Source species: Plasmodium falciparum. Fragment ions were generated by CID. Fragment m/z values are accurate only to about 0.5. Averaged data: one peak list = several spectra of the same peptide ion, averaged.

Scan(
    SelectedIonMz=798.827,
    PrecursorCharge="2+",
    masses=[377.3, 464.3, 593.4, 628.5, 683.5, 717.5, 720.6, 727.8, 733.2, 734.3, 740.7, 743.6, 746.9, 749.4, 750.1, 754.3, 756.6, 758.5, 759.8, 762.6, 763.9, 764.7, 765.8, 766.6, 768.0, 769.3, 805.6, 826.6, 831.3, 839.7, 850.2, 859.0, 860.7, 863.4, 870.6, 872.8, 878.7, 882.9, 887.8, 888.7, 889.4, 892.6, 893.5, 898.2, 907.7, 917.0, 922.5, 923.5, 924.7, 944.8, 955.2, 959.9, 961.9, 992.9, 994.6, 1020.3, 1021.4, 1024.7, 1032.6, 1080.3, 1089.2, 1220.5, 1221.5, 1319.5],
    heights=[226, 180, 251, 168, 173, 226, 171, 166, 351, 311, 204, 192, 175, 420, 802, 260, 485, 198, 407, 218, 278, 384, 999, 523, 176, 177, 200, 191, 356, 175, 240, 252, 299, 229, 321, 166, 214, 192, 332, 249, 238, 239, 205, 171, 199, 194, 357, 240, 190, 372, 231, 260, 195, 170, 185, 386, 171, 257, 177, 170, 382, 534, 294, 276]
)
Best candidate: NYVSIMS[+79.9663]EEMWK (prob. 98%)
Monoisotopic mass: 1595.6401 Da
Matched intensity: 19%
Backbone bonds with an ion: 4 of 11
Stretches of unproven order: N1-Y2, S4-I5, M6-E8, E9-K12
Labelled peaks:
ion	m/z
b3	377.3
y3 or b4	464.3
y4	593.4
p-H3PO4^2	750.1
y7-H3PO4	922.5
y7-H3PO4 M+1	923.5
y7	1020.3
y7 M+1	1021.4
y9	1220.5
y10	1319.5